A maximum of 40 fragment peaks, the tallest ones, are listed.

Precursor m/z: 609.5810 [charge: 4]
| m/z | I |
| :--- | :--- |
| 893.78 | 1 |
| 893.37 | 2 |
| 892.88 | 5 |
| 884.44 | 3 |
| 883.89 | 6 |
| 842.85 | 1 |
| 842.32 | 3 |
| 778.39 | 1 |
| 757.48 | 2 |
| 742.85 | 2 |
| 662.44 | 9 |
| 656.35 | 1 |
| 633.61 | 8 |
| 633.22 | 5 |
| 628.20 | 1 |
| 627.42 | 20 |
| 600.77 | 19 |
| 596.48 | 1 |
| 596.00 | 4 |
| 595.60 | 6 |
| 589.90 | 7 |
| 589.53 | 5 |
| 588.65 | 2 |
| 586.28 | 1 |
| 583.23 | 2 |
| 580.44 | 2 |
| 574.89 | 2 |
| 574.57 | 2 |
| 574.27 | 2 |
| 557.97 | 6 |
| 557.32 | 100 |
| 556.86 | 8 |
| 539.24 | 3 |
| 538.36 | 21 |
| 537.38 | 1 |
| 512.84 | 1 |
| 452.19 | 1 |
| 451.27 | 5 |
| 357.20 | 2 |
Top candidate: (+304.21)-NLNTDEAVHGEAQTLSK(+304.21) (highly likely)
Elemental formula: C91[13C]14H173N25[15N]4O36
Mass error: -0.0 ppm
Neutral mass: 2434.295 Da
Interpreted peaks: 451.27 (y1); 452.19 (y1 M+1); 538.36 (y2); 539.24 (y2 M+1); 842.32 (b13^2); 892.88 (b14^2)

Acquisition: Material from Streptomyces formicae was analysed. Experimental condition: material: whole-cell biomass; medium: SFM agar; time: 5 days growth. Protein cleavage by trypsin. The mass spectrometer used was Orbitrap Eclipse, with CID as the fragmentation method. Expect fragment mass errors of up to 0.5 m/z.